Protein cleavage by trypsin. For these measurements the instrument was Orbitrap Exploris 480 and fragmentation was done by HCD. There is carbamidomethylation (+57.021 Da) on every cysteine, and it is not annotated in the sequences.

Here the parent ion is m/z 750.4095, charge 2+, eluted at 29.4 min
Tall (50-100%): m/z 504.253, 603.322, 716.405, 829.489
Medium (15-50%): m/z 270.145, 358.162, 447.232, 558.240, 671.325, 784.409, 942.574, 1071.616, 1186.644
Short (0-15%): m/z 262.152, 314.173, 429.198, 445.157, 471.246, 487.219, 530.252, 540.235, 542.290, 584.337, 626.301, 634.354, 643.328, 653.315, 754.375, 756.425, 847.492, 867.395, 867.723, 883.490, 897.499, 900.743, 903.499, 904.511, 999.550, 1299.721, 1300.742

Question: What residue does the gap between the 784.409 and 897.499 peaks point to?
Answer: Measured gap 113.090 versus residue mass 113.084: a match to leucine or isoleucine (L/I).

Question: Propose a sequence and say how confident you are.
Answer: AEIDEIILVGGQSR (0.99)

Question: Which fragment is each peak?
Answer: 262.152 = y2, 314.173 = b3, 358.162 = int. EID, 429.198 = b4, 447.232 = y4, 471.246 = int. IDEI, 504.253 = y5, 540.235 = b5-H2O, 558.240 = b5, 603.322 = y6, 643.328 = a6, 653.315 = b6-H2O, 671.325 = b6, 716.405 = y7, 784.409 = b7, 829.489 = y8, 897.499 = b8, 942.574 = y9, 1071.616 = y10, 1186.644 = y11, 1299.721 = y12

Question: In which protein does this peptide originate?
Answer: DnaK family protein (MXAN_3474, Q1D6Q3), residues 331 to 344.